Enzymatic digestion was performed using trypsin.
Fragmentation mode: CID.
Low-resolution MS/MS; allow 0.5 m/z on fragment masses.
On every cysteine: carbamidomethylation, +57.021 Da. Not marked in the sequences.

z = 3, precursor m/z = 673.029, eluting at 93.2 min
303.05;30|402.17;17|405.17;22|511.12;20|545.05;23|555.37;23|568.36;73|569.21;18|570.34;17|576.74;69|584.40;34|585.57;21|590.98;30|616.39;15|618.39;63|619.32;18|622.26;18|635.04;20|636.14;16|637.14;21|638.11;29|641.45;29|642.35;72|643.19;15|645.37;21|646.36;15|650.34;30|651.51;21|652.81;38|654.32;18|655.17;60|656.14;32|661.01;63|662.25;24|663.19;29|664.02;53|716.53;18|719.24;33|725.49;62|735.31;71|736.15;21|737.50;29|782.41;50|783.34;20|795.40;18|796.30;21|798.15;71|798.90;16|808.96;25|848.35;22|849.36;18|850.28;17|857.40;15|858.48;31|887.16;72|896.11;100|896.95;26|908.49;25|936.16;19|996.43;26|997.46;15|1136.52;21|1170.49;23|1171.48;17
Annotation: 405.17 y3 | 568.36 y4 | 782.41 y6 | 996.43 y8 | 555.37 y9²⁺ | 896.11 y16²⁺ | 795.40 b8 | 908.49 b9 | 1136.52 b11 | 618.39 b12²⁺ | 725.49 b14²⁺ | 936.16 b17²⁺ | 716.53 b14-H2O²⁺ | 798.15 b15-H2O²⁺ | 569.21 y4 isotope | 783.34 y6 isotope | 997.46 y8 isotope
Matches:
- LIVADPDAILDVLTYEEK (high)
Modifications: none; Explained intensity: 32%; Bond coverage: 9 of 17; Measured neutral mass: 2016.065 Da; Stretches of unproven order: V3-A8, L13-T14